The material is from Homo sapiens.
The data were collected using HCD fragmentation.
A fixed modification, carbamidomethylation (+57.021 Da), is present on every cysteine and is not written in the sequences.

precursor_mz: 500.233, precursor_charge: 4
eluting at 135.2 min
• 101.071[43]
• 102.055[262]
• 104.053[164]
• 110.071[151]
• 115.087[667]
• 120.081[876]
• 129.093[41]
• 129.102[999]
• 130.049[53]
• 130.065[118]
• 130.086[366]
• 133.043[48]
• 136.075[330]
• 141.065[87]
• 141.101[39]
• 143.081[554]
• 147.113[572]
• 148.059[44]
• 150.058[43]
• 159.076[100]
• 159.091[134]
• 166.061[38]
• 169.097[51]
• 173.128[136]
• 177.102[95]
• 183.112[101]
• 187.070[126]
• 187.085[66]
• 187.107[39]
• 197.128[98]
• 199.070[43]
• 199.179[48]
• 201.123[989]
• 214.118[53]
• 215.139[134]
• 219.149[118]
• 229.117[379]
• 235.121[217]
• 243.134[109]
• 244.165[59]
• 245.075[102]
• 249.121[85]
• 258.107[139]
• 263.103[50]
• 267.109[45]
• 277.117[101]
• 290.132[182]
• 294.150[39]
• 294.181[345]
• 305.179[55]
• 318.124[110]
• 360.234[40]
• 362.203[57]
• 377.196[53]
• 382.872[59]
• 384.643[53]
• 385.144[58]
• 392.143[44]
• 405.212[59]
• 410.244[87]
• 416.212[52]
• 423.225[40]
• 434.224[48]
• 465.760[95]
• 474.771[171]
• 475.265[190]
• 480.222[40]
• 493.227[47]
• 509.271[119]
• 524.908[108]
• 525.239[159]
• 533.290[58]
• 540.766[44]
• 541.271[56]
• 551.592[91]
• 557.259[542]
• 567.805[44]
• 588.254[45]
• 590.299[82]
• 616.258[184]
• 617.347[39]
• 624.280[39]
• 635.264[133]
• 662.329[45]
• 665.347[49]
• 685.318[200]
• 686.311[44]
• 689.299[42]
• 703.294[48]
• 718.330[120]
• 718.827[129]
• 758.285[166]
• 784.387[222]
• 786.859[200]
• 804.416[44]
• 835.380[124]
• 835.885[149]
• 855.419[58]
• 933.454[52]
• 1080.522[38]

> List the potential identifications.
AAADPHECYAKVFDEFK - 99%

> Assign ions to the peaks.
y1: 147.113
y2: 294.181
y3: 423.225
y5: 685.318
y6: 784.387
y11^2: 718.330
y12^2: 786.859
y12^3: 524.908
y13^2: 835.380
y13^3: 557.259
b2: 143.081
b3: 214.118
y1-H2O: 129.102
y1-NH3: 130.086
y3-H2O: 405.212
a2: 115.087
internal AAD: 258.107
internal FDE: 392.143
E immonium: 102.055
H immonium: 110.071
F immonium: 120.081
C(cam) immonium: 133.043
Y immonium: 136.075
y12^3+i: 525.239
y11^2+i: 718.827
y13^2+i: 835.885

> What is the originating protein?
Albumin (ALB, P02768), residues 386 to 402.